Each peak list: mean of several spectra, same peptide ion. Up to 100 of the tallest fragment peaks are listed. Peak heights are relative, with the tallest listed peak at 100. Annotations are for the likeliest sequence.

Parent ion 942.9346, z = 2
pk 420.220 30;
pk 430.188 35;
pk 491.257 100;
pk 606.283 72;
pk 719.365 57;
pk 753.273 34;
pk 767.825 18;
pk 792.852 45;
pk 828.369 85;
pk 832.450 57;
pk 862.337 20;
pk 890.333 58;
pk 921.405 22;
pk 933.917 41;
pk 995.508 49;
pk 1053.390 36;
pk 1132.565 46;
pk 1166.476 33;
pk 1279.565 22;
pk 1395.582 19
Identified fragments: 420.220 = y3 +C(cam)IK, 491.257 = y4 +A, 606.283 = y5 +D, 719.365 = y6 +L, 832.450 = y7 +L, 995.508 = y8 +Y, 1132.565 = y9 +H, 792.852 = y12^2+ +EC(cam)Y, 828.369 = y13^2+ +A, 430.188 = b4, 753.273 = b6 +C(cam)Y, 890.333 = b7 +H, 1053.390 = b8 +Y, 1166.476 = b9 +L, 1279.565 = b10 +L, 862.337 = a7, 933.917 = precursor-18^2+
Rank 1: TQAEC(cam)YHYLLDAC(cam)IK
Estimated confidence: very strong, 99%
Other possibilities: none
Modifications: carbamidomethylation on C5 and carbamidomethylation on C13 | Chemical formula: C82H125N21O26S2 | Theoretical neutral mass: 1883.8546 Da | Protein match: Probable bifunctional methylthioribulose-1-phosphate dehydratase/enolase-phosphatase E1 (B4G0F3) | Organism: Zea mays

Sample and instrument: Sample from Zea mays. Fragment ions were generated by CID.